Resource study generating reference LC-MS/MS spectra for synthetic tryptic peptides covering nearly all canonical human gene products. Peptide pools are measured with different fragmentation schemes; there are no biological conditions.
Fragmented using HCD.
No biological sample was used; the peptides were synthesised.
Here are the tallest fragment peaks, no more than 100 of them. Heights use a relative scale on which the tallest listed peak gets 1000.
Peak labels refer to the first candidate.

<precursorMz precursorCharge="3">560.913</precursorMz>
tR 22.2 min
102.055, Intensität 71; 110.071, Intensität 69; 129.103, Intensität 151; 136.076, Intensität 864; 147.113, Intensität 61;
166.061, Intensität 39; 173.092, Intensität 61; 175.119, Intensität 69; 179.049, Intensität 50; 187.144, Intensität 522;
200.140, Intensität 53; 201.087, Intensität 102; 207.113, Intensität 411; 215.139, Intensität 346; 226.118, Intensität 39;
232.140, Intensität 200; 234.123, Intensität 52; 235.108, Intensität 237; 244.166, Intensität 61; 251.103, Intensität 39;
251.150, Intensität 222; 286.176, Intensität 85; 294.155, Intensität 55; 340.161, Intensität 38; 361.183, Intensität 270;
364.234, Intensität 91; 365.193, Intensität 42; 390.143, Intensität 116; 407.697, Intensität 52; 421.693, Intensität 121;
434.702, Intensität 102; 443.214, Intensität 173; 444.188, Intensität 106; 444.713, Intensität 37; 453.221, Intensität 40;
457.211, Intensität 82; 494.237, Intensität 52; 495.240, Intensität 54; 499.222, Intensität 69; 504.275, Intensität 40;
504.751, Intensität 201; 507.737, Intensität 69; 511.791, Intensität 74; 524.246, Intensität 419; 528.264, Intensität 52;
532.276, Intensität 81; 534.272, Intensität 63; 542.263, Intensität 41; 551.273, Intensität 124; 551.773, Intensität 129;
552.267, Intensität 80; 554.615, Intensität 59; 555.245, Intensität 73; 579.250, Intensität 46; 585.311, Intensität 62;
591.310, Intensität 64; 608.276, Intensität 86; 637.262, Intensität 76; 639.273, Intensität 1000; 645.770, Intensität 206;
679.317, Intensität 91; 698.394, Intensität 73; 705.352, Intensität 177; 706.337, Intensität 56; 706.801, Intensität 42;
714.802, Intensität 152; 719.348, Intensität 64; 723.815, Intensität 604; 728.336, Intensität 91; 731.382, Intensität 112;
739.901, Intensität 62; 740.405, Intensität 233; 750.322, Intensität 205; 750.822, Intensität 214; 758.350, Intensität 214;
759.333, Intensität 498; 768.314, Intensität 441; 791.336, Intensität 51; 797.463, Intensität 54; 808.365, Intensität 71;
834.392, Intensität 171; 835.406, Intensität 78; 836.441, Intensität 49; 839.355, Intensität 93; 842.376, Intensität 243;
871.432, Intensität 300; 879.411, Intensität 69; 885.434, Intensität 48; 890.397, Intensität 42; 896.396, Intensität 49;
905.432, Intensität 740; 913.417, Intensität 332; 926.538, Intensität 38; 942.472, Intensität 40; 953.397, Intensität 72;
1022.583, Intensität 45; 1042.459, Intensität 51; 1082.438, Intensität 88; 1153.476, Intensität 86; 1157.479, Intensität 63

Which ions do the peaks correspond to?
y5 (639.273); immonium Y (136.076); y13^2+ (723.815); y14^2+ (759.333); y6 (768.314); y4 (524.246); a2 (207.113); b9 (913.417); y3 (361.183); b8 (842.376); b2 (235.108); y14-17^2+ (750.822); y11^2+ (645.770); y14-18^2+ (750.322); y2 (232.140); b8^2+ (421.693); internal-AE (201.087); y7 (839.355); b7 (728.336); y9 (1082.438); y10 (1153.476); b9^2+ (457.211); y11-17^2+ (637.262); y8 (953.397); immonium E (102.055); y1 (175.119); immonium H (110.071); b11 (1157.479); internal-AE-28 (173.092); internal-GVH (294.155); b10 (1042.459); b9-17 (896.396); b11^2+ (579.250); internal-AGVH (365.193)

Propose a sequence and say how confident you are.
1. YAGVHAENAEDYEGR [confident, 99%]

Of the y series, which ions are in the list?
y1, y2, y3, y4, y5, y6, y7, y8, y9, y10, y11, y13 and y14.